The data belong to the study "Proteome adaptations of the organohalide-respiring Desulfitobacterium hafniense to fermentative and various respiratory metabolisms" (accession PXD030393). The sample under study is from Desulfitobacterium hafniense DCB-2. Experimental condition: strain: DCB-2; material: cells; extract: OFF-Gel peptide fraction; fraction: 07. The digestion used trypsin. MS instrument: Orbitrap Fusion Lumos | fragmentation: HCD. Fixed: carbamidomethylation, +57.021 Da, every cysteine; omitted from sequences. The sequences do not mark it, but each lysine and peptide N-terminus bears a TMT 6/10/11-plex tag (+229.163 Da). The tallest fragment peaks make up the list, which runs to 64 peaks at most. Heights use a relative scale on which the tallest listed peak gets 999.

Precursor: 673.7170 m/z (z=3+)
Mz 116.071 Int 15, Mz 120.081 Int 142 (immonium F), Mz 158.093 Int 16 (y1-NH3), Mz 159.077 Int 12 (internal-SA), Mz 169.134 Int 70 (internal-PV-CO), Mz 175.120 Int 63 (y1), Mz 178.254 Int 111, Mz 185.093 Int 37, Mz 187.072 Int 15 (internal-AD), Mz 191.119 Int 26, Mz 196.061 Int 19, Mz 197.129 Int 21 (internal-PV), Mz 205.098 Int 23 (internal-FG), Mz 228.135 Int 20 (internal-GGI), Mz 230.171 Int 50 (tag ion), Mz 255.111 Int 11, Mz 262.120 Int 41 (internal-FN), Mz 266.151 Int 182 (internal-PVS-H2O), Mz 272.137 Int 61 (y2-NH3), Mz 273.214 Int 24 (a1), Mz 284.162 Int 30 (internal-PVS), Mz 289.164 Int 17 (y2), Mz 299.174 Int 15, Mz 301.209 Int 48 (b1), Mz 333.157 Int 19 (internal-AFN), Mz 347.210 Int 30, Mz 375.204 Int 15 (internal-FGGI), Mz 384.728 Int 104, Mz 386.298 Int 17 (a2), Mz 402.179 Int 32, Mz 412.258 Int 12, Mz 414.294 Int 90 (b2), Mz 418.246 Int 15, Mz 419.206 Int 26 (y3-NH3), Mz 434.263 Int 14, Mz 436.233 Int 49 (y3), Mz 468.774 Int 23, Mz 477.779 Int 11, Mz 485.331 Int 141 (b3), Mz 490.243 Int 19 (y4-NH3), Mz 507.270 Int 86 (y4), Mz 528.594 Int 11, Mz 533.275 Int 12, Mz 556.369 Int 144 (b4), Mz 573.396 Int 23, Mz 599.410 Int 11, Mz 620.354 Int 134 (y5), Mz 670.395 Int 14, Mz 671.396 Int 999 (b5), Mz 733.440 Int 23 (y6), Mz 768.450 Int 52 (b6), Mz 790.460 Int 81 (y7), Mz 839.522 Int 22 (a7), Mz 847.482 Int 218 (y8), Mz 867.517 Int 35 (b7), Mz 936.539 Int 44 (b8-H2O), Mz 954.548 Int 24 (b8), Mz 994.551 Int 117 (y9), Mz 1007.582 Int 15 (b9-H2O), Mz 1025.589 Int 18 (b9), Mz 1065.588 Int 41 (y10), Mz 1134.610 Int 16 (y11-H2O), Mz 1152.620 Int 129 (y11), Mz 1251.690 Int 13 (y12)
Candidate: ALAADPVSAFGGIIAFNR (secure, 99%)
Formula: C90[13C]4H148N23[15N]O25
Precursor mass error: +6.9 ppm
Bonds covered: 17 of 17
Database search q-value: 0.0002
From protein: Bifunctional purine biosynthesis protein PurH (purH, B8FP05)
Organism: Desulfitobacterium hafniense
Measured neutral mass: 2018.129 Da